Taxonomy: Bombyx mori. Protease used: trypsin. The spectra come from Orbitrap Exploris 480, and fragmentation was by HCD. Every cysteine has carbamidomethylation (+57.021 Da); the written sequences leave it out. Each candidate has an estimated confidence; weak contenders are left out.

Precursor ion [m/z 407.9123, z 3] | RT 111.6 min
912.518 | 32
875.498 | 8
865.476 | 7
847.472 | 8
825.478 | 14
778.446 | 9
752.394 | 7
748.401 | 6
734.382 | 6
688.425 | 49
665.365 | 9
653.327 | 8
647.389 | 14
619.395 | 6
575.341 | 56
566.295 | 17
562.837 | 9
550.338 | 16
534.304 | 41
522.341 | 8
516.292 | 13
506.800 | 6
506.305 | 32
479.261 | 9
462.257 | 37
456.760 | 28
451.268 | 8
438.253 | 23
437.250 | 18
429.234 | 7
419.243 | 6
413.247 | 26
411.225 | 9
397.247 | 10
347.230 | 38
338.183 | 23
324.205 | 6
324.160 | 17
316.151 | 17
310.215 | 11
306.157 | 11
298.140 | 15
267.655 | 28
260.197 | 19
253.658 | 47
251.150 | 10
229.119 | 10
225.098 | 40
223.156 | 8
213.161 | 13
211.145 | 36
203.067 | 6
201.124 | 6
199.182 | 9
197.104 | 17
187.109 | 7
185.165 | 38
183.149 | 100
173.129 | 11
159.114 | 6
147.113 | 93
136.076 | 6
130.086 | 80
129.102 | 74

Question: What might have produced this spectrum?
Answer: PLVSHLIDSLK 0.99

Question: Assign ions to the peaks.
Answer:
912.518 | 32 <y8>
875.498 | 8 <b8>
865.476 | 7 <unassigned>
847.472 | 8 <unassigned>
825.478 | 14 <y7>
778.446 | 9 <unassigned>
752.394 | 7 <unassigned>
748.401 | 6 <unassigned>
734.382 | 6 <unassigned>
688.425 | 49 <y6>
665.365 | 9 <unassigned>
653.327 | 8 <unassigned>
647.389 | 14 <b6>
619.395 | 6 <a6>
575.341 | 56 <y5>
566.295 | 17 <unassigned>
562.837 | 9 <y10++>
550.338 | 16 <unassigned>
534.304 | 41 <b5>
522.341 | 8 <unassigned>
516.292 | 13 <b5-H2O>
506.800 | 6 <unassigned>
506.305 | 32 <unassigned>
479.261 | 9 <int. HLID>
462.257 | 37 <y4>
456.760 | 28 <y8++>
451.268 | 8 <int. SHLI>
438.253 | 23 <b8++>
437.250 | 18 <int. LVSH>
429.234 | 7 <int. LIDS>
419.243 | 6 <unassigned>
413.247 | 26 <y7++>
411.225 | 9 <unassigned>
397.247 | 10 <b4>
347.230 | 38 <y3>
338.183 | 23 <int. SHL>
324.205 | 6 <unassigned>
324.160 | 17 <unassigned>
316.151 | 17 <int. IDS>
310.215 | 11 <b3>
306.157 | 11 <unassigned>
298.140 | 15 <int. IDS-H2O>
267.655 | 28 <b5++>
260.197 | 19 <y2>
253.658 | 47 <unassigned>
251.150 | 10 <int. HL>
229.119 | 10 <int. ID>
225.098 | 40 <int. SH>
223.156 | 8 <int. HL-CO>
213.161 | 13 <int. LV>
211.145 | 36 <b2>
203.067 | 6 <int. DS>
201.124 | 6 <int. SL>
199.182 | 9 <unassigned>
197.104 | 17 <int. SH-CO>
187.109 | 7 <int. VS>
185.165 | 38 <int. LV-CO>
183.149 | 100 <a2>
173.129 | 11 <int. SL-CO>
159.114 | 6 <int. VS-CO>
147.113 | 93 <y1>
136.076 | 6 <unassigned>
130.086 | 80 <y1-NH3>
129.102 | 74 <y1-H2O>

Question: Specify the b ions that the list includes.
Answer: b2, b3, b4, b5, b6 and b8.

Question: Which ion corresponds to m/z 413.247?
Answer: At m/z 413.247: y7++, corresponding to the last 7 residues (HLIDSLK), charge 2+.